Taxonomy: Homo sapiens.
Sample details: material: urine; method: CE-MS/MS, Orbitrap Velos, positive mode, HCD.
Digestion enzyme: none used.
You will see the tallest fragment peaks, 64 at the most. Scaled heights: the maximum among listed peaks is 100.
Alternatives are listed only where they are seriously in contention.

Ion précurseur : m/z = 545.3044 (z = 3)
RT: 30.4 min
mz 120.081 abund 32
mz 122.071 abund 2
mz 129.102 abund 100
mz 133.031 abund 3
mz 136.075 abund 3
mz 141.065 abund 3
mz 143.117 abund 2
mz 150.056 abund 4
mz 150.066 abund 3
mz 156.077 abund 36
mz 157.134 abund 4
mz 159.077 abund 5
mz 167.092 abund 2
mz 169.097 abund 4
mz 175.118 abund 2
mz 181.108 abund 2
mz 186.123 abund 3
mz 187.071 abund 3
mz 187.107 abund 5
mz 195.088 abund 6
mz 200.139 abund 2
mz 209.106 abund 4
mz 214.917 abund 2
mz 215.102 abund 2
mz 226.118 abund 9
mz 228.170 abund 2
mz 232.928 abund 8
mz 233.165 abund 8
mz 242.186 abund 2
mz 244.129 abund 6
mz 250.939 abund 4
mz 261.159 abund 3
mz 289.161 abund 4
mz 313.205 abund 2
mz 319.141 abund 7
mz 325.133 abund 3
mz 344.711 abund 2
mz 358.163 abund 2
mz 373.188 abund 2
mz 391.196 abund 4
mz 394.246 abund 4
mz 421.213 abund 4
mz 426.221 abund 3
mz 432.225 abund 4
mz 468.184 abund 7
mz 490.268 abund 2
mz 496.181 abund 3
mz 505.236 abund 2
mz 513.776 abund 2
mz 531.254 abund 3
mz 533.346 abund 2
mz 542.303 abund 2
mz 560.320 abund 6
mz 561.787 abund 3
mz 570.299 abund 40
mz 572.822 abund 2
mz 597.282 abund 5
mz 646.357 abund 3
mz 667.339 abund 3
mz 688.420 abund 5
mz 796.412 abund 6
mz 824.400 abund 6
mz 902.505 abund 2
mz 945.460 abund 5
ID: VDKFLEDVKKLYH
Reliability: 99%
Chemical formula: C77H120N18O21
Calculated mass: 1632.8875 Da
Mass error: +2.3 ppm
Matched intensity: 29%
Species: Homo sapiens
Labelled peaks: 120.081 (immonium F) | 136.075 (immonium Y) | 156.077 (y1) | 187.107 (a2) | 215.102 (b2) | 319.141 (y2) | 344.711 (y5++) | 358.163 (int. LED) | 391.196 (int. DKF) | 394.246 (y6++) | 432.225 (y3) | 490.268 (b4) | 533.346 (int. KKLY) | 560.320 (y4) | 572.822 (y9++) | 646.357 (y10++) | 688.420 (y5) | 902.505 (y7)